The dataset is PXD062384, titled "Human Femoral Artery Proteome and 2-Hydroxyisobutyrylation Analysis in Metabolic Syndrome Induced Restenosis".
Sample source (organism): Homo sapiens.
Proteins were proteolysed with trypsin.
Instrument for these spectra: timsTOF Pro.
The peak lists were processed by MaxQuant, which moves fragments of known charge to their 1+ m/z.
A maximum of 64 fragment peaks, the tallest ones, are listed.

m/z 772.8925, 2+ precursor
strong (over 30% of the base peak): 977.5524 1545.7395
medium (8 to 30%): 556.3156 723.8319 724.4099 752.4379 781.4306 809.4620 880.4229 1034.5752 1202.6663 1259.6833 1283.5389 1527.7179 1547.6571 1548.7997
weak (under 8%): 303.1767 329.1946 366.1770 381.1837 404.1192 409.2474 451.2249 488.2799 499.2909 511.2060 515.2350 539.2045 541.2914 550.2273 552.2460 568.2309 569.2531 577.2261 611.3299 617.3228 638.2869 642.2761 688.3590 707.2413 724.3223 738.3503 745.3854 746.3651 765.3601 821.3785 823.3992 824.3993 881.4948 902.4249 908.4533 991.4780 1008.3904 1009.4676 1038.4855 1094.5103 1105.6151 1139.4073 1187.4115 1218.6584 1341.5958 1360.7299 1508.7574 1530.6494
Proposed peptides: {"GET(-h2o)GPSGPVGPAGAVGPR": "less likely, 20%", "GE(-h2o)TGPSGPVGPAGAVGPR": "less likely, 15%"}
These differ only in where the modification sits.
Precursor neutral mass: 1543.770 Da
Fragment matches (best match): y3 (329.19) | b7-H2O (550.23) | y6 (556.32) | b7 (568.23) | y8 (724.41) | y9 (781.43) | b10 (821.38) | y11 (977.55) | y12 (1034.58) | y14 (1218.66)